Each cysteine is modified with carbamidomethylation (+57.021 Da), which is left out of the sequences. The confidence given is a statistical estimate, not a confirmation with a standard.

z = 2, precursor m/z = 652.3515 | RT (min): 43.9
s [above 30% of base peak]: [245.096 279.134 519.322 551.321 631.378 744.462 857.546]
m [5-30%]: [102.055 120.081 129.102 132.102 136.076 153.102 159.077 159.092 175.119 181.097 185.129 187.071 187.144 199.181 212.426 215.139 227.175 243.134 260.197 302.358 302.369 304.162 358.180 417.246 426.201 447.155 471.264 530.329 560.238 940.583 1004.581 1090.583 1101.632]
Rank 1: SDPM(ox)LLTLLER - 99%
PTMs: oxidation on M4
Precursor mass error: +2.4 ppm
Backbone bonds with an ion: 9 of 10
Precursor neutral mass: 1302.688 Da
Order taken from the database: S1-D2
Assignments:
175.119 y1
304.162 y2
417.246 y3
530.329 y4
631.378 y5
744.462 y6
857.546 y7
1004.581 y8
1101.632 y9
551.321 y9²⁺
447.155 b4
560.238 b5
940.583 y8-CH4SO
519.322 y9-CH4SO²⁺
187.144 int LT-CO
199.181 int LL-CO
215.139 int LT
227.175 int LL
243.134 int LE
245.096 int PM(ox)
358.180 int PM(ox)L
471.264 int PM(ox)LL
102.055 imm E

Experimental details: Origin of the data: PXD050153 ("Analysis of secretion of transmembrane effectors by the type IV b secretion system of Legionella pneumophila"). Derived from Legionella pneumophila. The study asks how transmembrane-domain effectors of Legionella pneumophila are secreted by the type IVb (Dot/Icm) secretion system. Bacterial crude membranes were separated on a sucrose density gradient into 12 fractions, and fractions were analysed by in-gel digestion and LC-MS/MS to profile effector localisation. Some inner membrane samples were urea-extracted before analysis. The sample was digested using trypsin. Data were collected with HCD fragmentation on Q Exactive.